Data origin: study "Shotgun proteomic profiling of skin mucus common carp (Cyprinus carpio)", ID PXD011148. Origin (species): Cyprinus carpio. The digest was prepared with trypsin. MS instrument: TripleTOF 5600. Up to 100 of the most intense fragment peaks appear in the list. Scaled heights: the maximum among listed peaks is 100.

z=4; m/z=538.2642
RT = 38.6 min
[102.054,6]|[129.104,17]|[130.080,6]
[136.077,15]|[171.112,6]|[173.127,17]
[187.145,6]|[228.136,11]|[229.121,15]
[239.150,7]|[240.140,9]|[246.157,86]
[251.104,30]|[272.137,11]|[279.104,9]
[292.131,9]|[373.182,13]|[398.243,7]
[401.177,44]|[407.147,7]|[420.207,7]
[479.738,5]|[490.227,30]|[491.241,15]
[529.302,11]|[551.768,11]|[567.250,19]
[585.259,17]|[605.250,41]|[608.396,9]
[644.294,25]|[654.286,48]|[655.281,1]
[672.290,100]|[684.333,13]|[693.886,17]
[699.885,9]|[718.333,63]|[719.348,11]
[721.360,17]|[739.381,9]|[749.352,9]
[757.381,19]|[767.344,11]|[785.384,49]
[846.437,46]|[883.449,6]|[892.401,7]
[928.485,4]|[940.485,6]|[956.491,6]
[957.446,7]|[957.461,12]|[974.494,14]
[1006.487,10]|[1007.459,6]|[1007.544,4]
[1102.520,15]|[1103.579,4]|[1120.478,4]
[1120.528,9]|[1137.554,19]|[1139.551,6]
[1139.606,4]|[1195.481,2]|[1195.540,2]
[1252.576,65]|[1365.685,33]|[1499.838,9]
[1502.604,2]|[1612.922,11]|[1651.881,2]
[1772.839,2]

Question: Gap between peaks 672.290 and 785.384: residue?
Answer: The distance between the peaks is 113.094, which fits the residue mass of leucine or isoleucine (L/I), 113.084.

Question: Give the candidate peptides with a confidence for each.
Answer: RDEPSSIIDYQKIDEDAR
Conf.: almost certain
Could also be: none in contention

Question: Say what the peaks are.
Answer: [(672.29, "b6"), (246.16, "y2"), (1252.58, "y10"), (718.33, "y6"), (785.38, "b7"), (654.29, "b6-H2O"), (846.44, "y7"), (401.18, "b3"), (605.25, "y5"), (1365.69, "y11"), (490.23, "y4"), (644.29, "b11-NH3++"), (567.25, "b5-H2O"), (1137.55, "y9"), (757.38, "a7"), (585.26, "b5"), (136.08, "immonium Y"), (229.12, "int ID"), (974.49, "y8"), (373.18, "a3"), (957.46, "y8-NH3"), (272.14, "b2"), (292.13, "int YQ"), (1120.53, "y9-NH3"), (102.05, "immonium E"), (956.49, "y8-H2O"), (1772.84, "b15-NH3"), (655.28, "b6-NH3")]

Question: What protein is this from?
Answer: Annexin (LOC109062666, A0A8C1P2F6), residues 181 to 198.

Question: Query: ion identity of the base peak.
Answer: The ion b6 gives the peak at m/z 672.290; it corresponds to the first 6 residues (RDEPSS), charge 1+.